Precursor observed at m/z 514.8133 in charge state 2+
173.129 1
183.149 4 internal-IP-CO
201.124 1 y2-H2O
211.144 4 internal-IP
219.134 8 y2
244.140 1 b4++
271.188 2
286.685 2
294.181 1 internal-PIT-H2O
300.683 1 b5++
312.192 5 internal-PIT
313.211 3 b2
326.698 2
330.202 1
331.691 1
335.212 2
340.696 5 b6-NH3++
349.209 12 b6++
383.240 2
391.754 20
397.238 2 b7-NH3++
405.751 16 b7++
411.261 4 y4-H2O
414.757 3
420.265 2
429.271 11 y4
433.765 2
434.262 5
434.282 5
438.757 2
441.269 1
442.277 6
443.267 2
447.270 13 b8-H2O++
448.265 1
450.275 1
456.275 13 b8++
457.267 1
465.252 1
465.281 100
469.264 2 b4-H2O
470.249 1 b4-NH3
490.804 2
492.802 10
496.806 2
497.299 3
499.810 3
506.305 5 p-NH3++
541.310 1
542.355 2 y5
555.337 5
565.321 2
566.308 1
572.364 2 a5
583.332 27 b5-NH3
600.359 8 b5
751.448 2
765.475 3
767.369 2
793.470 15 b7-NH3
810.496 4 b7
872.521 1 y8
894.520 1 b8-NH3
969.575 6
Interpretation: RRSSIPITV (99%)
Elemental formula: C44H81N15O13; Monoisotopic mass: 1027.6138 Da; Precursor mass error: -1.7 ppm; Bond coverage: 7 of 8; Protein: DNA replication licensing factor MCM5 (MCM5, P33992); Residues: 602-610; Order not shown by the fragments: none

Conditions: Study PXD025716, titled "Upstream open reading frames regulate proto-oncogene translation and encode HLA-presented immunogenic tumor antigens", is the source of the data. The sample was sourced from Homo sapiens. Sample conditions: material: CD34-enriched hematopoietic progenitor cells from mobilized blood; clinical group: benign (no hematological malignancy); extract: HLA class I peptides (W6/32 immunoaffinity); method: nano-LC-MS/MS, Orbitrap Fusion Lumos, CID, positive. Proteolytic digestion was not part of the sample preparation. Fragmentation was done with CID.